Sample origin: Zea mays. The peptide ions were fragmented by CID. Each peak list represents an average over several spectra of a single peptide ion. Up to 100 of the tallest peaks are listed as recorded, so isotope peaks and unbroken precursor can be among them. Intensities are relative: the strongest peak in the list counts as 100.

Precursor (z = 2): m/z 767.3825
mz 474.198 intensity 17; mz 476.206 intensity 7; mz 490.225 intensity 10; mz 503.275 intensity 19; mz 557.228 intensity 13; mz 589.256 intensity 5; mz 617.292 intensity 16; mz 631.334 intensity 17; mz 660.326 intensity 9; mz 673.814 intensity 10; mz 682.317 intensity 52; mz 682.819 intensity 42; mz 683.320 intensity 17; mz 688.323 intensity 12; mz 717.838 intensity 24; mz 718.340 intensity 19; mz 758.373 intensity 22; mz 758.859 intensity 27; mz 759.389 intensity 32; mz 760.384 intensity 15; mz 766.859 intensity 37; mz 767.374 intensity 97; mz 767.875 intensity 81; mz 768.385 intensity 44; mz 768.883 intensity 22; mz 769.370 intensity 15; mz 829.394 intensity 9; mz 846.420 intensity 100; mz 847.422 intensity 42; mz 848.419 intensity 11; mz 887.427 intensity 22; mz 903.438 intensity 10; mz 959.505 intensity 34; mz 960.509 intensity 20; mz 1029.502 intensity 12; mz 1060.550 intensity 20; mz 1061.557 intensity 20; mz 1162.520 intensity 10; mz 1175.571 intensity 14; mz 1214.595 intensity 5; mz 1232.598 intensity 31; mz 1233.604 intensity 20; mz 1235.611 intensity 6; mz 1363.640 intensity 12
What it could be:
1) VAMGDTLSQQNELK [very high, 99%]
Theoretical neutral mass: 1532.7505 Da | Bonds covered: 10 of 13
Labelled peaks:
474.198	b5+
503.275	y4+
557.228	b6-H2O+
631.334	y5+
660.326	a7+
673.814	y12-NH3++
682.317	y12++
682.819	y12++ M+1
683.320	y12++ M+2
688.323	b7+
717.838	y13++
718.340	y13++ M+1
758.373	parent-H2O++
758.859	parent-NH3++
759.389	y6+
760.384	y6+ M+1
767.374	parent++
767.875	parent++ M+1
768.385	parent++ M+2
768.883	parent++ M+3
829.394	y7-NH3+
846.420	y7+
847.422	y7+ M+1
848.419	y7+ M+2
959.505	y8+
960.509	y8+ M+1
1060.550	y9+
1061.557	y9+ M+1
1175.571	y10+
1214.595	y11-H2O+
1232.598	y11+
1233.604	y11+ M+1
1363.640	y12+